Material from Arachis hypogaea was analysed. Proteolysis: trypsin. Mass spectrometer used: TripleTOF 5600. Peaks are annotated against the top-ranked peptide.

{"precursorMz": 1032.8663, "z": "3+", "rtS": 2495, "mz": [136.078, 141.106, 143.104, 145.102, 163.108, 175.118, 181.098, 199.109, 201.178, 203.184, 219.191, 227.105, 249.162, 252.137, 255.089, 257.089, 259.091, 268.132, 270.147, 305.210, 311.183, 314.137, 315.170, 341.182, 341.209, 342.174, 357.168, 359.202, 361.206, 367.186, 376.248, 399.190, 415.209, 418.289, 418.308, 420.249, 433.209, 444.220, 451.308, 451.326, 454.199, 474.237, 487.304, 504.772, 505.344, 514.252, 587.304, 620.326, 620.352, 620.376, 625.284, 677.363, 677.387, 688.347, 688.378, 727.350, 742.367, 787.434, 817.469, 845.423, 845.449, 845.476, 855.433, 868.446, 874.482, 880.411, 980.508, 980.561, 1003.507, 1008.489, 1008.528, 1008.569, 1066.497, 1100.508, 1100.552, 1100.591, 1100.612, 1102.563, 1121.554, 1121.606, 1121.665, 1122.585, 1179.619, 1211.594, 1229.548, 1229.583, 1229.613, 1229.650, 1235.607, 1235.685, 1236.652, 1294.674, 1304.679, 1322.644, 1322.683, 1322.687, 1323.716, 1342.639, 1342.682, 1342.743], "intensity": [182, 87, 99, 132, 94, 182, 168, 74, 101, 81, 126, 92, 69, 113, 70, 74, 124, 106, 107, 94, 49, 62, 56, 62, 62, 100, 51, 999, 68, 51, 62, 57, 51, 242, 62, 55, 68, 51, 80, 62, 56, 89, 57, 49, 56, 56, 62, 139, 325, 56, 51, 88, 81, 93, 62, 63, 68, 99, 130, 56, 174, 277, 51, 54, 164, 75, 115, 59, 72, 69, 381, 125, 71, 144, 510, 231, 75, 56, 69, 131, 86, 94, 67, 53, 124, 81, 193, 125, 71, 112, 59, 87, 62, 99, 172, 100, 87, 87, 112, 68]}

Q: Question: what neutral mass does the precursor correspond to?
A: First m/z − 1.00728, then × 3: 3095.577 Da.

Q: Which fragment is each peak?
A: 359.202 y3, 1100.552 y10, 1008.528 b7, 620.352 b3, 845.476 b6, 418.289 b1, 1229.613 y11, 136.078 Y immonium, 175.118 y1, 1121.606 b8, 817.469 a6, 1342.682 y12, 1322.687 b10, 342.174 y3-NH3, 787.434 y7, 305.210 whole tag, 474.237 y4, 677.387 b4, 1003.507 y9, 433.209 internal-PTAY, 314.137 internal-PES, 1304.679 b10-H2O, 587.304 y5, 514.252 internal-PESVT, 1211.594 y11-H2O

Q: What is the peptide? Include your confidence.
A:
- [iTRAQ8plex]-LSN[Deamidated]GPAYLNSPTAYIEPESVTLDPSR (0.98)

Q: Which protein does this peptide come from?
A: Delta-1-pyrroline-5-carboxylate synthase (Ahy_A04g019607, A0A445DGC5), residues 21 to 46.